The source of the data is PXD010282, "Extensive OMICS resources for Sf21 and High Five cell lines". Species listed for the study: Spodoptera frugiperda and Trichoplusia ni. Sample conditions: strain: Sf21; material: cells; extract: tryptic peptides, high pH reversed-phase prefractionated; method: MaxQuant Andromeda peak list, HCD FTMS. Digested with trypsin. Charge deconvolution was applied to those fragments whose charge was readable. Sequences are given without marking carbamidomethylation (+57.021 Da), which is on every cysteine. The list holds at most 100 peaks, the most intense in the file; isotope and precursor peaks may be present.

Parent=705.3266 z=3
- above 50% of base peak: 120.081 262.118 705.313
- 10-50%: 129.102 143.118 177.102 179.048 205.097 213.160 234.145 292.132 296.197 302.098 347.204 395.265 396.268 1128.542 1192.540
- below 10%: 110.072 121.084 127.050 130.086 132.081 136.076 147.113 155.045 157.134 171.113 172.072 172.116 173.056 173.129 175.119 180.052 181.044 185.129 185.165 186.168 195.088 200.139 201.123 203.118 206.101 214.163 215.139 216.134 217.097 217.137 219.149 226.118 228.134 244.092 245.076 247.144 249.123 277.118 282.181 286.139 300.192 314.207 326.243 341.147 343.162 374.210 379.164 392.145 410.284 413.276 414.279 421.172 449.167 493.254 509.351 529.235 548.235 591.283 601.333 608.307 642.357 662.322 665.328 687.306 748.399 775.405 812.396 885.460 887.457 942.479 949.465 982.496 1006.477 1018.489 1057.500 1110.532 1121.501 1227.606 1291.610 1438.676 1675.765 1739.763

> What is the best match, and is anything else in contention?
FGGLGDEFVADGHFGGGM[Oxidation]LSK
Conf.: 0.99

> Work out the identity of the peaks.
120.081 is imm. F | 262.118 is b(3) | 205.097 is b(2) | 1128.542 is y(12)-CH4SO | 129.102 is y(1)-H2O | 1192.540 is y(12) | 302.098 is internal-GDE | 234.145 is y(2) | 177.102 is a(2) | 172.072 is internal-GGG | 147.113 is y(1) | 110.072 is imm. H | 121.084 is imm. F 13C | 748.399 is y(8)-CH4SO | 601.333 is y(7)-CH4SO | 812.396 is y(8) | 665.328 is y(7) | 1227.606 is y(13)-CH4SO | 1006.477 is y(10) | 1291.610 is y(13) | 1121.501 is y(11) | 942.479 is y(10)-CH4SO | 449.167 is internal-GDEF | 130.086 is y(1)-NH3 | 1057.500 is y(11)-CH4SO | 228.134 is internal-GGL | 392.145 is internal-DEF | 1438.676 is y(14) | 1675.765 is y(17)-CH4SO | 885.460 is y(9)-CH4SO | 206.101 is b(2) 13C | 591.283 is y(6)-NH3 | 286.139 is internal-LGD | 216.134 is y(2)-H2O | 1739.763 is y(17) | 343.162 is internal-GLGD | 529.235 is b(6)-H2O | 244.092 is internal-ADG | 608.307 is y(6)

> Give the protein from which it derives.
Nucleolar protein 14 homolog (LOC118270217, A0A9R0D6I3, Spodoptera frugiperda), residues 156 to 176.

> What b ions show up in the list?
b2 and b3.

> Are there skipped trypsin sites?
Missed cleavages: none.